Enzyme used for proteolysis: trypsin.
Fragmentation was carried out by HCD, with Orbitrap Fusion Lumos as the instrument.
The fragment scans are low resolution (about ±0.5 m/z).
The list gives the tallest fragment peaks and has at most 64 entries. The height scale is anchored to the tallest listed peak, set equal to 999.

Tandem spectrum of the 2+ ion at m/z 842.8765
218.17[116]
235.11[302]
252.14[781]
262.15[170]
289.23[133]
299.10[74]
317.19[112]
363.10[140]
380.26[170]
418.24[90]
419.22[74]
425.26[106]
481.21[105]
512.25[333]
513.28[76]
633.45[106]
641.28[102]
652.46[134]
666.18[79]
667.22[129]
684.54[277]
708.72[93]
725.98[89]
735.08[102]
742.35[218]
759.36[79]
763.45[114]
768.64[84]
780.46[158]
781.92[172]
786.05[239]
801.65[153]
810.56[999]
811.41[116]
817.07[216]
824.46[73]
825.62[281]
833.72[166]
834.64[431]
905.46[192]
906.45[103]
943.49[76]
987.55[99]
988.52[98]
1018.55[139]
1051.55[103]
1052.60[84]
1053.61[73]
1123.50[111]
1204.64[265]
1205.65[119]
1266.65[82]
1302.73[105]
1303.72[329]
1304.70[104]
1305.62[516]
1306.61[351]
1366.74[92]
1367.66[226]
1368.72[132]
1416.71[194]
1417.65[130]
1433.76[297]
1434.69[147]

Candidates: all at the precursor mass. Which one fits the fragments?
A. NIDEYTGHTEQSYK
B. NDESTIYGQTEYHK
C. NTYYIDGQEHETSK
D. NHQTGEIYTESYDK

Choice D (NHQTGEIYTESYDK).

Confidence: confident, 99%
Fragment annotation: 235.11 = b2-NH3, 252.14 = b2, 262.15 = y2, 363.10 = b3-NH3, 380.26 = b3, 425.26 = y3, 481.21 = b4, 512.25 = y4, 513.28 = y4 M+1, 641.28 = y5, 667.22 = b6, 742.35 = y6, 763.45 = b7-NH3, 780.46 = b7, 786.05 = y13++, 833.72 = prec-H2O++, 905.46 = y7, 906.45 = y7 M+1, 943.49 = b8, 1018.55 = y8, 1204.64 = y10, 1205.65 = y10 M+1, 1305.62 = y11, 1306.61 = y11 M+1, 1416.71 = y12-NH3, 1417.65 = y12-NH3 M+1, 1433.76 = y12, 1434.69 = y12 M+1